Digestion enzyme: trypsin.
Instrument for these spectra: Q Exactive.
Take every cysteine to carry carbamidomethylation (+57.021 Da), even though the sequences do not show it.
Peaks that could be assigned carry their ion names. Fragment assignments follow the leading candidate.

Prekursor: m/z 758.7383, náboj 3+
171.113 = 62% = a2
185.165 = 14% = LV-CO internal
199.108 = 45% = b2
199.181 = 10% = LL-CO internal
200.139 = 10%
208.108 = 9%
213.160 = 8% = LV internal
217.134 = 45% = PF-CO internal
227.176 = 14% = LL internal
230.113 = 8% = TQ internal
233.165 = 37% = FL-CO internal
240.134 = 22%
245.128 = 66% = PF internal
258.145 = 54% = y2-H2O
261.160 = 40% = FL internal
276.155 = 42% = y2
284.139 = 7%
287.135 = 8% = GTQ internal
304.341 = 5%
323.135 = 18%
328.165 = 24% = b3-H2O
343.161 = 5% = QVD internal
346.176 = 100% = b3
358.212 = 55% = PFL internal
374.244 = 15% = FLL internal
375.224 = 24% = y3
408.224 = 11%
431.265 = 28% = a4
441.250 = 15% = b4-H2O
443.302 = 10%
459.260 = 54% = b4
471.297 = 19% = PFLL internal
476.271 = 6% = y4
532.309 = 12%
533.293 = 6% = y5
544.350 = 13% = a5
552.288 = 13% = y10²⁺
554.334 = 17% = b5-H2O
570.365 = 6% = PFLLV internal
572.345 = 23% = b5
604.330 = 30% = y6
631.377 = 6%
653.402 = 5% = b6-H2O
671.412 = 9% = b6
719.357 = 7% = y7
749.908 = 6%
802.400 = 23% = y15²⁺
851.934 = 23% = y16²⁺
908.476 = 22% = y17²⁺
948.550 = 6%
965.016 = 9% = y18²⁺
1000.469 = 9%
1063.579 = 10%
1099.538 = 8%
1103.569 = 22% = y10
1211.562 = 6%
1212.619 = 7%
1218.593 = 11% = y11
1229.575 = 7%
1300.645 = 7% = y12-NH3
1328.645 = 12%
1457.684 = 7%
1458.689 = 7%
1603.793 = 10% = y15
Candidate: TPFLLVGTQVDLRDDAGTVEK
Probability: 0.99
Elemental formula: C100H164N26O34
Bond coverage: 13 of 20
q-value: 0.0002
Neutral mass: 2273.193 Da